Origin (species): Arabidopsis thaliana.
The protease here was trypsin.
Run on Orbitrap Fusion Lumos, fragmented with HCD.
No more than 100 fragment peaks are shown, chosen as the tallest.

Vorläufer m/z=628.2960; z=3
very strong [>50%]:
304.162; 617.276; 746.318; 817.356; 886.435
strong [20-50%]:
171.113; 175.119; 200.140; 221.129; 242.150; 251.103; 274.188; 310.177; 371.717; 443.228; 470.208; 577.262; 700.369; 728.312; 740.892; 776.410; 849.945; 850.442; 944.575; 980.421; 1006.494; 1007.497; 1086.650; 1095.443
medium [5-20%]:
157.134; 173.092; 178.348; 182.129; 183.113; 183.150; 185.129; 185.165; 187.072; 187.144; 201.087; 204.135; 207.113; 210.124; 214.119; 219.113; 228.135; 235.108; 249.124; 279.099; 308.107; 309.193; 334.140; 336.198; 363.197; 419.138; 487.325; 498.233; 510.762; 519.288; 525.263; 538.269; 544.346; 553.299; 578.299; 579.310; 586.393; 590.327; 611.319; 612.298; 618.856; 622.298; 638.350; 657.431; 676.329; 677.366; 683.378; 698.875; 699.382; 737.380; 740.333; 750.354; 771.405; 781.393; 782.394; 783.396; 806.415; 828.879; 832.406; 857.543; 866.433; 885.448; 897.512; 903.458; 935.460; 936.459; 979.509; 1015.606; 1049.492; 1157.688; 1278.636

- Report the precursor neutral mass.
  In daltons, 1881.866, from (m/z − 1.00728) × 3.

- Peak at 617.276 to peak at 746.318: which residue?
  gap=129.042; residue=glutamate (E); residue mass=129.043

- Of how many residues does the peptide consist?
  Length: 15 residues.

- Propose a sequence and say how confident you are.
  #1 QVVKDFADYAEFC(cam)YK - confident

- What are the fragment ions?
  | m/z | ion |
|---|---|
| 200.140 | a2 |
| 210.124 | b2-H2O |
| 228.135 | b2 |
| 309.193 | b3-H2O |
| 310.177 | y2 |
| 334.140 | int. DFA |
| 443.228 | b8-H2O 2+ |
| 470.208 | y3 |
| 553.299 | b5-NH3 |
| 617.276 | y4 |
| 622.298 | p-H2O 3+ |
| 699.382 | b6-H2O |
| 700.369 | b6-NH3 |
| 728.312 | y5-H2O |
| 746.318 | y5 |
| 771.405 | b7-NH3 |
| 817.356 | y6 |
| 885.448 | b8-H2O |
| 886.435 | b8-NH3 |
| 903.458 | b8 |
| 980.421 | y7 |
| 1049.492 | b9-NH3 |
| 1095.443 | y8 |